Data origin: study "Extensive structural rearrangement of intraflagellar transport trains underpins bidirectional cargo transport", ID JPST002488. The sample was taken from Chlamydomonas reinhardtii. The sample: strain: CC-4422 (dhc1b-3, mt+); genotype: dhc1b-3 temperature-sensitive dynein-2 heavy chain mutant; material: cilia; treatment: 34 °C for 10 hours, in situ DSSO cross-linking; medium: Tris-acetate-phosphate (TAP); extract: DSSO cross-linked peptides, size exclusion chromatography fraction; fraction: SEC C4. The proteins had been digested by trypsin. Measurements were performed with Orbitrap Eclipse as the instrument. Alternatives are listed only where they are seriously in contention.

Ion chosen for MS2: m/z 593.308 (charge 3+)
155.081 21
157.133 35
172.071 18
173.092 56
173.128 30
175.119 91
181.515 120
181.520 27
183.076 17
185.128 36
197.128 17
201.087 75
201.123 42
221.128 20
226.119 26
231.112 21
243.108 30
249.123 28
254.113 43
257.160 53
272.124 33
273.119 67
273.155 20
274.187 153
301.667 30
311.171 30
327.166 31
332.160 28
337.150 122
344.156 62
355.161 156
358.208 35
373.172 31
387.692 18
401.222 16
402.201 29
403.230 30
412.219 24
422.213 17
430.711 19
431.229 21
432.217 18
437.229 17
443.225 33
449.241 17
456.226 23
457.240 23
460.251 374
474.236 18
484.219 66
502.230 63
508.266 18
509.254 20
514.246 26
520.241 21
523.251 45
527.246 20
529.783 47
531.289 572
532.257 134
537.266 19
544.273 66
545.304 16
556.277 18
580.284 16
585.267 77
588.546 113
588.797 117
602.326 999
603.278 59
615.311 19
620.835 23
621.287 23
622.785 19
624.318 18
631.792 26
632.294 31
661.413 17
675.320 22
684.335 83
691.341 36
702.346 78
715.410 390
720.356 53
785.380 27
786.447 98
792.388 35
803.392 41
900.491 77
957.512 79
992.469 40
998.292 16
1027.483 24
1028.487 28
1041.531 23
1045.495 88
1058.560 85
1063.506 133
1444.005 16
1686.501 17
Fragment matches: y1+ (175.119), y2+ (274.187), y3+ (403.230), y4+ (460.251), y5+ (531.289), y6+ (602.326), y6++ (301.667), y7+ (715.410), y7++ (358.208), y8+ (786.447), y9+ (900.491), y10+ (957.512), y11+ (1058.560), y11++ (529.783), b2+ (201.087), b3+ (272.124), b4+ (373.172), b5+ (520.241), b6+ (621.287), b7+ (720.356), b10+ (992.469), b11+ (1063.506), y2-NH3+ (257.160), y4-NH3+ (443.225), y11-NH3+ (1041.531), y13-H2O++ (620.835), b2-H2O+ (183.076), b3-H2O+ (254.113), b4-H2O+ (355.161), b5-H2O+ (502.230), b6-H2O+ (603.278), b7-H2O+ (702.346), b8-H2O+ (803.392), b11-H2O+ (1045.495), a2+ (173.092), internal AL-CO (157.133), internal GN (172.071), internal TV-CO (173.128), internal AL (185.128), internal TV (201.123), internal TF-CO (221.128), internal TF-H2O (231.112), internal GNA (243.108), internal TF (249.123), internal TGN (273.119), internal TGNA (344.156), internal TFTV (449.241)
Top candidate: EAATFTVTGNALAAGEVR - 99%
Elemental formula: C76H124N22O27
Calculated monoisotopic mass: 1776.9006 Da
Intensity explained: 71%
Backbone bonds with an ion: 16 of 17
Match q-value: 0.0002
Source protein: Uncharacterized protein (CHLRE_01g025400v5, A0A2K3E6E5)
Observed mass: 1776.902 Da
Order not fixed by the main ion series: E1-A2